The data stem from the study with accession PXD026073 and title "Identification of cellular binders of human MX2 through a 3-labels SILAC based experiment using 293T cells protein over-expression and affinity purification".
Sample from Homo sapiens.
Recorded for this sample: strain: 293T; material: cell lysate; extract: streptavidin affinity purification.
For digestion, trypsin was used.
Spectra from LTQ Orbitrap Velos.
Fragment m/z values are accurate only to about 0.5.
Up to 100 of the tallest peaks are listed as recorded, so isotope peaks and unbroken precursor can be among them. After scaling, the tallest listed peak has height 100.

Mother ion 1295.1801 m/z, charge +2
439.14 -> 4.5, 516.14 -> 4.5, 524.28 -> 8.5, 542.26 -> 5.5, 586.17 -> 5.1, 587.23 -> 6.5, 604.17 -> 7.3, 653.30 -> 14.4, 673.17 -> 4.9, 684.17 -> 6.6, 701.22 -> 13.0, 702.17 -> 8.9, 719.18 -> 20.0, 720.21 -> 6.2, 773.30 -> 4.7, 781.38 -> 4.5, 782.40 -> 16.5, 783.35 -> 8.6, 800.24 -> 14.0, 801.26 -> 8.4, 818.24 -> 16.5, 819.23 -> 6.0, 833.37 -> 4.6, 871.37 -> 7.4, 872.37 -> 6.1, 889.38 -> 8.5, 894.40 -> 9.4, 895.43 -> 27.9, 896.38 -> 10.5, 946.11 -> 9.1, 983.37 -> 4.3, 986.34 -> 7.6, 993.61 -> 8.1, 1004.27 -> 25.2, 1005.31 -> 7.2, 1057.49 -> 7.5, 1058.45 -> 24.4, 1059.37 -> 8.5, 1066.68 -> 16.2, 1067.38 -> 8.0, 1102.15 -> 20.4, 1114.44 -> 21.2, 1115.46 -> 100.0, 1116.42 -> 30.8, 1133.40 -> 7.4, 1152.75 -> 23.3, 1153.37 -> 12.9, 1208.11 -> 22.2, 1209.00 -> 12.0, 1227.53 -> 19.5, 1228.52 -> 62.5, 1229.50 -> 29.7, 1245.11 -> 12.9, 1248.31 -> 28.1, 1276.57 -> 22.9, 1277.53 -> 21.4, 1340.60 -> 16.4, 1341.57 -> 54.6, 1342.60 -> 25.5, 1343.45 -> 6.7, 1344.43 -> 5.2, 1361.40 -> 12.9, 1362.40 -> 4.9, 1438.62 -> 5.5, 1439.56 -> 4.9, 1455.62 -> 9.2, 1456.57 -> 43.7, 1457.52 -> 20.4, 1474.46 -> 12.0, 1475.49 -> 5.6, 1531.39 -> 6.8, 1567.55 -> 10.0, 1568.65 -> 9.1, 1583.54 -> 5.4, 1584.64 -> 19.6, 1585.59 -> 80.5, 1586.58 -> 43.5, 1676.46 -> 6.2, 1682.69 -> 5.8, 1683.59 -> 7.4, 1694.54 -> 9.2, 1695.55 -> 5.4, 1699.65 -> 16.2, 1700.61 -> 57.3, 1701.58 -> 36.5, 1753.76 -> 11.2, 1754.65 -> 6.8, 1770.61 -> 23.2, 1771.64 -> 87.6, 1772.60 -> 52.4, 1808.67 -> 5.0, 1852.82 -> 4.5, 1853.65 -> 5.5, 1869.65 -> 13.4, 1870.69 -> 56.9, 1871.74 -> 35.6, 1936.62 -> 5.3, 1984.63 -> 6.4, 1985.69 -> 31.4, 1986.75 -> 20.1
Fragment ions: 439.14 b5-H2O | 524.28 y4 | 586.17 b6-H2O | 604.17 b6 | 653.30 y5 | 701.22 b7-H2O | 719.18 b7 | 720.21 b7 M+1 | 782.40 y6 | 783.35 y6 M+1 | 800.24 b8-H2O | 801.26 b8-H2O M+1 | 818.24 b8 | 819.23 b8 M+1 | 895.43 y7 | 896.38 y7 M+1 | 986.34 b10-H2O | 993.61 y17 2+ | 1004.27 b10 | 1005.31 b10 M+1 | 1058.45 y8 | 1059.37 y8 M+1 | 1067.38 y18 2+ | 1115.46 y9 | 1116.42 y9 M+1 | 1133.40 b11 | 1153.37 y20 2+ | 1228.52 y10 | 1229.50 y10 M+1 | 1248.31 b12 | 1341.57 y11 | 1342.60 y11 M+1 | 1361.40 b13 | 1362.40 b13 M+1 | 1438.62 y12-H2O | 1456.57 y12 | 1457.52 y12 M+1 | 1474.46 b14 | 1475.49 b14 M+1 | 1531.39 b15 | 1567.55 y13-H2O | 1585.59 y13 | 1586.58 y13 M+1 | 1676.46 b16-H2O | 1682.69 y14-H2O | 1683.59 y14-NH3 | 1694.54 b16 | 1695.55 b16 M+1 | 1700.61 y14 | 1701.58 y14 M+1 | 1753.76 y15-H2O | 1771.64 y15 | 1772.60 y15 M+1 | 1852.82 y16-H2O | 1853.65 y16-H2O M+1 | 1870.69 y16 | 1871.74 y16 M+1 | 1936.62 b18 | 1985.69 y17 | 1986.75 y17 M+1
Top candidate: VGQTAFDVADEDILGYLEELQK[+4.0251]K[+4.0251] 99%
Modified residues: a SILAC label on K22 and a SILAC label on K23 | Molecular formula: C115H173[2H]8N27O40 | Error: -0.2 ppm | Matched intensity: 75% | Bonds covered: 16 of 22 | Species: Homo sapiens | Neutral mass: 2588.346 Da | Order taken from the database: V1-Q3, T4-A5, L20-K23